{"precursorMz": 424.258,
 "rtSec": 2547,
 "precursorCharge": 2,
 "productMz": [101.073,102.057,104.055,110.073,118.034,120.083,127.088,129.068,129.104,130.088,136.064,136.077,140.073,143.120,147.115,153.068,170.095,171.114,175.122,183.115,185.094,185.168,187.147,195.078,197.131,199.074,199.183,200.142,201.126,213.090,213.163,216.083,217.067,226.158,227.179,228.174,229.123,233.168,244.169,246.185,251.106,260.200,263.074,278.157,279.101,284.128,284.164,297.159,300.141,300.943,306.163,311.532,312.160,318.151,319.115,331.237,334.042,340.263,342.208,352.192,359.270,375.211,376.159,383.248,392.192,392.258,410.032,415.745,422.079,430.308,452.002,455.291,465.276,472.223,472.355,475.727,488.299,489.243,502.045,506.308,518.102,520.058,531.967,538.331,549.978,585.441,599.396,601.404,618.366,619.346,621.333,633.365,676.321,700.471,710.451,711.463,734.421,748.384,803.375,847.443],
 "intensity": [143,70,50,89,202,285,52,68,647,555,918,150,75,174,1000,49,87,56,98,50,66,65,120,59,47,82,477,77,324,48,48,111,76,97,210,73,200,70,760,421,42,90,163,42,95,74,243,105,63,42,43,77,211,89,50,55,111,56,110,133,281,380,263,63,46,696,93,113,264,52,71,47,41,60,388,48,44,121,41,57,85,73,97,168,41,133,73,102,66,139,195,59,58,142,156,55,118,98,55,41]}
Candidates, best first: {"M[+15.9949]DIIIVK": "99%"}
PTMs: oxidation on M1 | Monoisotopic mass: 846.4885 Da | Matched intensity: 37% | Backbone bonds with an ion: 6 of 6 | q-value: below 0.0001 | Measured neutral mass: 846.501 Da | Residues whose order the peaks leave open: none
Assigned peaks: 104.055 = imm. M, 129.104 = y1-H2O, 130.088 = y1-NH3, 147.115 = y1, 199.074 = b2-CH4SO, 228.174 = y2-H2O, 246.185 = y2, 263.074 = b2, 312.160 = b3-CH4SO, 340.263 = internal III, 342.208 = internal DII, 359.270 = y3, 376.159 = b3, 392.258 = precursor-CH4SO++, 415.745 = precursor-NH3++, 455.291 = internal DIII, 472.355 = y4, 489.243 = b4, 538.331 = b5-CH4SO, 585.441 = y5, 700.471 = y6

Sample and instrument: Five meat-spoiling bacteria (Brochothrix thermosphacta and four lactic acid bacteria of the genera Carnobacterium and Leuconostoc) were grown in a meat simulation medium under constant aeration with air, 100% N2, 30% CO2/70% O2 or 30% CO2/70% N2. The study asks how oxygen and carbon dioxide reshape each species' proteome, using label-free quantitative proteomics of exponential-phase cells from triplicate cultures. The sample: material: bacterial cells; medium: meat simulation medium; time: exponential growth phase. Cleavage enzyme: trypsin. Fragmentation: HCD; instrument: Q Exactive HF-X.